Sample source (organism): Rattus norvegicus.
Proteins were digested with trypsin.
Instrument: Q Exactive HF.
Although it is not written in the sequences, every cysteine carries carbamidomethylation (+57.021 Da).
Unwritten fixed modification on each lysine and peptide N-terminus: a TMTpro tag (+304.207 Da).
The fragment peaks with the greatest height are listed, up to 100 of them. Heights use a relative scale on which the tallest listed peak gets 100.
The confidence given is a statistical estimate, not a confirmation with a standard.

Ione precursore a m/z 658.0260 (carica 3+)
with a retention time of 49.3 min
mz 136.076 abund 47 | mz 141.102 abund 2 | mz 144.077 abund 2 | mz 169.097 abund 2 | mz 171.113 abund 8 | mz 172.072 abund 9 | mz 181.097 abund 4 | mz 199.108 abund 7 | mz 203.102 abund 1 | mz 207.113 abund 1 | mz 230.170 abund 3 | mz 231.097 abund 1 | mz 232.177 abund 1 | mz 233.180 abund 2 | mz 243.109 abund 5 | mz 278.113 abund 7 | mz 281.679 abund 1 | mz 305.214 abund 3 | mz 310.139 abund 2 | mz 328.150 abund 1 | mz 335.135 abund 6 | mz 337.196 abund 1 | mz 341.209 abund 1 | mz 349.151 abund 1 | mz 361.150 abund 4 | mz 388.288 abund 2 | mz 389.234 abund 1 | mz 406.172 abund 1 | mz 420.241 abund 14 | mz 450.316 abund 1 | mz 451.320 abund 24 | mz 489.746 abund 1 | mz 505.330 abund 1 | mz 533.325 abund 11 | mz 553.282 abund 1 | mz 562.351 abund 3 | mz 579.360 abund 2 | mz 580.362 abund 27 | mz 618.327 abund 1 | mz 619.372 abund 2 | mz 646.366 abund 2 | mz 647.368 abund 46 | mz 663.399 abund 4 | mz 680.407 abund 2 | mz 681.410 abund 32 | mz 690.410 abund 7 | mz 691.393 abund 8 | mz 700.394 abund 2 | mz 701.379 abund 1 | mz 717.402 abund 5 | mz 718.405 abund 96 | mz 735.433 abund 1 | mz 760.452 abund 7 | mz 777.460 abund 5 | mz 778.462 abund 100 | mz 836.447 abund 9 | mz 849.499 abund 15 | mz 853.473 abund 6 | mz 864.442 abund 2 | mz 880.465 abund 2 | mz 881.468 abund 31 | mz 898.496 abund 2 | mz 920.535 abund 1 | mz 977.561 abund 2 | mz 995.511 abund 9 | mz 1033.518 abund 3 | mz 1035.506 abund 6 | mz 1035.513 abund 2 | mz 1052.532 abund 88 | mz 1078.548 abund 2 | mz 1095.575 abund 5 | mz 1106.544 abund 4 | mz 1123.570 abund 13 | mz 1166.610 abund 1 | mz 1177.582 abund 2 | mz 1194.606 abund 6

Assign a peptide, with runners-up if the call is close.
DINAYNGAAPTEK - 99%

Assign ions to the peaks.
y1 +K 451.320, y2 +E 580.362, y3 +T 681.410, y3²⁺ 341.209, y4 +P 778.462, y5 +A 849.499, y6 +A 920.535, y7 +G 977.561, b1 +D 420.241, b2 +I 533.325, b3 +N 647.368, b4 +A 718.405, b5 +Y 881.468, b6 +N 995.511, b7 +G 1052.532, b8 +A 1123.570, b9 +A 1194.606, y2-H2O 562.351, y2-H2O²⁺ 281.679, y3-H2O 663.399, y4-H2O 760.452, b4-H2O 700.394, b4-NH3 701.379, b5-NH3 864.442, b7-NH3 1035.506, b8-NH3 1106.544, b9-NH3 1177.582, a2 505.330, a3 619.372, a4 690.410, a5 853.473, a8 1095.575, a9 1166.610, int. AP-CO 141.102, int. NG-CO 144.077, int. AP 169.097, int. PT-CO 171.113, int. NG 172.072, int. PT-H2O 181.097, int. PT 199.108, int. TE-CO 203.102, int. TE 231.097, int. NGA 243.109, int. YN 278.113, int. PTE-H2O 310.139, int. PTE 328.150, int. YNG 335.135, int. NAY 349.151, int. AYNG 406.172, imm Y 136.076, cleaved tag 305.214

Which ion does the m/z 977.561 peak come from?
mz=977.561; ion=y7; description=the last 7 residues (GAAPTEK), charge 1+